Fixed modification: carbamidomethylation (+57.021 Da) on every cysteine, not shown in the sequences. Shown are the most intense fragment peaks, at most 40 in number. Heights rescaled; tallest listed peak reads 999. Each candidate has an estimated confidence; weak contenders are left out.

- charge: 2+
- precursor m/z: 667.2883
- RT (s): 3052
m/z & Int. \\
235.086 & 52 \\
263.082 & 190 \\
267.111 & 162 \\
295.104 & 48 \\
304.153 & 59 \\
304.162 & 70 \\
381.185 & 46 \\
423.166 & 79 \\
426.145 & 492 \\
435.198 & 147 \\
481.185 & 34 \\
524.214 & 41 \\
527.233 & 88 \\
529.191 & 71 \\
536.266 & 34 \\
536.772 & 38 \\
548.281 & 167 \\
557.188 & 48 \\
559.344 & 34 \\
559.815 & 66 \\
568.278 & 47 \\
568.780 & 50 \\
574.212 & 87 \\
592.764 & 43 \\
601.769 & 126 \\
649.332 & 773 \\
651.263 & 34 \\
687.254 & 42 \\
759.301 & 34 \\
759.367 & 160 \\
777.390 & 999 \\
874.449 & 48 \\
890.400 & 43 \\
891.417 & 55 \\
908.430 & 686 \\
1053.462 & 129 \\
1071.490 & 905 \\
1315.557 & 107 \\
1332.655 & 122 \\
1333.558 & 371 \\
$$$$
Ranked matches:
  MMYMQTLMER [almost certain, 99%]
Calculated mass: 1332.5699 Da
Cleavages seen: 8 of 9
Order not shown by the fragments: E9-R10
Fragment assignments: 263.08 is b2; 304.16 is y2; 423.17 is int YMQ; 426.15 is b3; 435.20 is y3; 524.21 is int YMQT; 527.23 is y8-H2O++; 529.19 is a4; 548.28 is y4; 557.19 is b4; 592.76 is y9-H2O++; 601.77 is y9++; 649.33 is y5; 759.37 is y6-H2O; 777.39 is y6; 891.42 is y7-NH3; 908.43 is y7; 1053.46 is y8-H2O; 1071.49 is y8

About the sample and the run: Cleaved with trypsin.